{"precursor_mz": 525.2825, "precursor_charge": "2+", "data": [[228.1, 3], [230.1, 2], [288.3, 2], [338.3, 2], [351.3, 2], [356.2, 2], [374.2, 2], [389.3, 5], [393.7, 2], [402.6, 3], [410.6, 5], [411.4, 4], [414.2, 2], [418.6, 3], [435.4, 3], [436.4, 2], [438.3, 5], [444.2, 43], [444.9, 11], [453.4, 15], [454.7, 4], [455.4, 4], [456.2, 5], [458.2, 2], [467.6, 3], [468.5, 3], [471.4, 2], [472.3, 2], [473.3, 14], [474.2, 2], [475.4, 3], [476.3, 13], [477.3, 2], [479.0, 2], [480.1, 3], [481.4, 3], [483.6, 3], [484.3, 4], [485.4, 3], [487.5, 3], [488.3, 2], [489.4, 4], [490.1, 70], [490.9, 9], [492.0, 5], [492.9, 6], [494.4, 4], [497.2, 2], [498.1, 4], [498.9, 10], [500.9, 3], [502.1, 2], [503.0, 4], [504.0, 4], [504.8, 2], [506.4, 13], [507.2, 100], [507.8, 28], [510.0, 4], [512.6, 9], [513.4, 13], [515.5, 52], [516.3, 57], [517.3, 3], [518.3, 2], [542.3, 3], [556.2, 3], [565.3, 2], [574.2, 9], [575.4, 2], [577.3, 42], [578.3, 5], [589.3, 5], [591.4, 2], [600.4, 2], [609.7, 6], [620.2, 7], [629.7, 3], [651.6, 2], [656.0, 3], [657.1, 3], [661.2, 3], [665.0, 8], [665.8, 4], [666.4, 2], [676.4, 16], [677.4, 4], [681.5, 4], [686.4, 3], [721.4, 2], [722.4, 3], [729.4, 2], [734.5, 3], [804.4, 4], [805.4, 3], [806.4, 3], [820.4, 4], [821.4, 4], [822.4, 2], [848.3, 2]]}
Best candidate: GSTQVTSTLR, secure, 99%
PTMs: none; Chemical formula: C42H76N14O17; Calculated mass: 1048.5513 Da; Bond coverage: 5 of 9; Measured neutral mass: 1048.550 Da
Annotation:
mz,ion
228.1,b3-H2O
356.2,b4-H2O
374.2,b4
444.2,y8-H2O²⁺
453.4,y8²⁺
473.3,b5
474.2,b5 13C
476.3,y4
477.3,y4 13C
516.3,precursor-H2O²⁺
556.2,b6-H2O
574.2,b6
575.4,b6 13C
577.3,y5
578.3,y5 13C
676.4,y6
677.4,y6 13C
804.4,y7

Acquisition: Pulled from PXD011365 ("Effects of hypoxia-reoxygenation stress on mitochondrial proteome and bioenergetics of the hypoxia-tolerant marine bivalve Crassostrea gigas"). Taxonomy: Magallana gigas. Conditions of this sample: material: gill mitochondria; extract: phosphoprotein-enriched mitochondrial proteins. Digestion of the proteins employed trypsin. MS2 resolution: low (0.5 m/z tolerance).